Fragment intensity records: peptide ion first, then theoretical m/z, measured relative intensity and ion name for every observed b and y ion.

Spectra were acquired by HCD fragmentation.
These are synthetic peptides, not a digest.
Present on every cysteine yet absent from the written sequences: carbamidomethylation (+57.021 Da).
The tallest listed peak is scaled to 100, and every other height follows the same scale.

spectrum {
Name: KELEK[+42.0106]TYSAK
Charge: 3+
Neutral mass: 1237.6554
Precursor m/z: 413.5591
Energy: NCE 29
147.113 : 77% "y1+"
218.150 : 47% "y2+"
234.626 : 6% "y4++"
258.145 : 21% "b2+"
285.150 : 3% "y5++"
305.182 : 100% "y3+"
335.692 : 9% "b5++"
371.229 : 33% "b3+"
386.216 : 5% "b6++"
468.245 : 90% "y4+"
500.271 : 29% "b4+"
569.293 : 88% "y5+"
670.377 : 22% "b5+"
771.425 : 12% "b6+"
}

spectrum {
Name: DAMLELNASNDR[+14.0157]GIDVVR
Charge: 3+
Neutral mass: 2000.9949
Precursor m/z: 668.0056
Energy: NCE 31
175.119 : 6% "y1+"
187.071 : 13% "b2+"
318.112 : 27% "b3+"
373.256 : 14% "y3+"
414.756 : 9% "y7++"
431.196 : 6% "b4+"
529.291 : 2% "y9++"
560.238 : 3% "b5+"
572.807 : 11% "y10++"
608.326 : 14% "y11++"
658.388 : 3% "y6+"
665.347 : 44% "y12++"
721.889 : 64% "y13++"
786.410 : 100% "y14++"
828.505 : 2% "y7+"
842.952 : 71% "y15++"
908.473 : 17% "y16++"
}

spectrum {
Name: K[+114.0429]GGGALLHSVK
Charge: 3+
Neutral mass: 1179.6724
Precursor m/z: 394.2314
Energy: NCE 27
147.113 : 28% "y1+"
235.640 : 32% "y4++"
246.181 : 7% "y2+"
292.182 : 15% "y5++"
300.167 : 4% "b2+"
333.213 : 34% "y3+"
348.724 : 11% "y6++"
357.188 : 6% "b3+"
384.242 : 6% "y7++"
412.753 : 7% "y8++"
414.210 : 8% "b4+"
424.741 : 7% "b8++"
441.264 : 23% "y9++"
468.257 : 11% "b9++"
469.775 : 56% "y10++"
470.272 : 100% "y4+"
485.247 : 33% "b5+"
583.356 : 54% "y5+"
598.331 : 29% "b6+"
696.440 : 16% "y6+"
711.415 : 9% "b7+"
938.542 : 7% "y10+"
}